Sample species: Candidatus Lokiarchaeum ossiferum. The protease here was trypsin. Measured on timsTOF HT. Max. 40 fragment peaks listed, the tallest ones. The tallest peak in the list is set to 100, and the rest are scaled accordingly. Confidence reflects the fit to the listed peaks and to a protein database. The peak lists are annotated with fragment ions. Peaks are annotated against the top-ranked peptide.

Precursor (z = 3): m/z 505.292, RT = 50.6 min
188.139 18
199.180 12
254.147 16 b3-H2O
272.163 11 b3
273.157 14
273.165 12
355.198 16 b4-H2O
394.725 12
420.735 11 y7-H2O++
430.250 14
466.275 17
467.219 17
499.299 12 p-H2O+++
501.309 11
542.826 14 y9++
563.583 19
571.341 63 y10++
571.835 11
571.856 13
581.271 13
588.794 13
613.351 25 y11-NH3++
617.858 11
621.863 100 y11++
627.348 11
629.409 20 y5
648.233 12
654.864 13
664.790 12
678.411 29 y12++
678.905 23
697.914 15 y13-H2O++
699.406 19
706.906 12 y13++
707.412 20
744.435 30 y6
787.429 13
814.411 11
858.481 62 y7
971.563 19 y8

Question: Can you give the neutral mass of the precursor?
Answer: 1512.854 Da, i.e. (m/z − 1.00728) × 3.

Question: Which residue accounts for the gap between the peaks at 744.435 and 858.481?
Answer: The gap amounts to 114.046; the matching residue is asparagine (N) at residue mass 114.043.

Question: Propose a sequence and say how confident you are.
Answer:
#1 TGLTGLLNDLNVRK, 99%

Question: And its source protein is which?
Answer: nicotinamidase (NEF87_004546, A0ABY6HY33), residues 141 to 154.

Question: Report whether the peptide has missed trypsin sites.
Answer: Total missed: 1 (after R13).